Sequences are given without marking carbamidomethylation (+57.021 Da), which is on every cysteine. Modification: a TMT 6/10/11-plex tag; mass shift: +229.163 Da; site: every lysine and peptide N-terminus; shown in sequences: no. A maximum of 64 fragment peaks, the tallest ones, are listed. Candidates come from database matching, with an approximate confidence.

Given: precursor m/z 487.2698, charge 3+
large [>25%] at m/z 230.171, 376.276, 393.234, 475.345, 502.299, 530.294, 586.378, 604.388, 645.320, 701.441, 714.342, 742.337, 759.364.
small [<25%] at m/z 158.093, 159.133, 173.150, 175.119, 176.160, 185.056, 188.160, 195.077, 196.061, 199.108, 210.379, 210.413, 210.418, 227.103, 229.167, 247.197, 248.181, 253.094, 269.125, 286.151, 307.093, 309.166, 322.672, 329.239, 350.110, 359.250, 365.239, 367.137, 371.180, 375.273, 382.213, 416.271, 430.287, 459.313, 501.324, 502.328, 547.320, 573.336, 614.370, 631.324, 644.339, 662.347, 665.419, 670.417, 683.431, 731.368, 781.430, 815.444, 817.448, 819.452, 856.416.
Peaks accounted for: y1 at 376.276, y2 at 475.345, y3 at 604.388, y4 at 701.441, b1 at 393.234, b2 at 530.294, b3 at 645.320, b4 at 759.364, b5 at 856.416, y1-NH3 at 359.250, y3-H2O at 586.378, y4-H2O at 683.431, b4-NH3 at 742.337, b4-H2O^2+ at 371.180, a1 at 365.239, a2 at 502.299, a4 at 731.368, int(PE-CO) at 199.108, int(PE) at 227.103, int(HD) at 253.094, int(HDN) at 367.137, cleaved tag at 230.171
Potential peptides:
1) YHDNPEVK | 99%
Mods: only the fixed ones
Theoretical neutral mass: 1458.7873 Da
Precursor error: +0.2 ppm
Intensity explained: 79%
Bond coverage: 7 of 7
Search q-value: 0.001
Precursor neutral mass: 1458.788 Da
Residues the ladder does not order: none

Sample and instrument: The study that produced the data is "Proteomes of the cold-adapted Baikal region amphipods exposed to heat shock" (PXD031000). Conditions of this sample: organism: Eulimnogammarus verrucosus; material: whole body; mixed conditions: heat shock (24.6 °C, 24 h), control 6 °C before and after exposition, pooled reference. Proteins were subjected to digestion with trypsin. MS instrument: Q Exactive. Charge deconvolution was applied to those fragments whose charge was readable.